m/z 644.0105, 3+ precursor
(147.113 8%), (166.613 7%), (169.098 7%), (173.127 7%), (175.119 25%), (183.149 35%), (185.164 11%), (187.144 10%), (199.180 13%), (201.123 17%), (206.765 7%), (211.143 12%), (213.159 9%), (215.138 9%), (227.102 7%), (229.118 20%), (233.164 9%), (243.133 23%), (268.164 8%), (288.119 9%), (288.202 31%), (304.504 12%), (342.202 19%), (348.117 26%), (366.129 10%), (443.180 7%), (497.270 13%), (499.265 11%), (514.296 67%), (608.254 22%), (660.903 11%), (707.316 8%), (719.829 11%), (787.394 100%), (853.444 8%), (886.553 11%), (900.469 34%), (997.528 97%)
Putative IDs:
* DSYIEVLLPLGSEPELR (prob. 99%)
Elemental formula: C87H140N20O29; Mass error: +0.1 ppm; Cleavages seen: 9 of 16; Precursor neutral mass: 1929.010 Da; Residues whose order the peaks leave open: D1-Y3, I4-E5, G11-E13, P14-E15
Peak identities:
787.394 y7
997.528 y9
514.296 y4
183.149 int LP-CO
900.469 y8
288.202 y2
348.117 b3-H2O
175.119 y1
243.133 int IE
608.254 b5
229.118 int EV
342.202 int IEV
201.123 int EV-CO
497.270 y4-NH3
211.143 int LP
499.265 y9(2+)
185.164 int VL-CO
366.129 b3
215.138 int IE-CO
213.159 int VL
268.164 int PLG
707.316 b6
227.102 int EP

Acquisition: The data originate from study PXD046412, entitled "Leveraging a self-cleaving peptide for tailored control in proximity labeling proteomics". Sample: Homo sapiens. Recorded for this sample: material: cells; extract: streptavidin pull-down of biotinylated proteins. The protease here was trypsin. Measured on Q Exactive HF. The peak lists were processed by MaxQuant, which moves fragments of known charge to their 1+ m/z.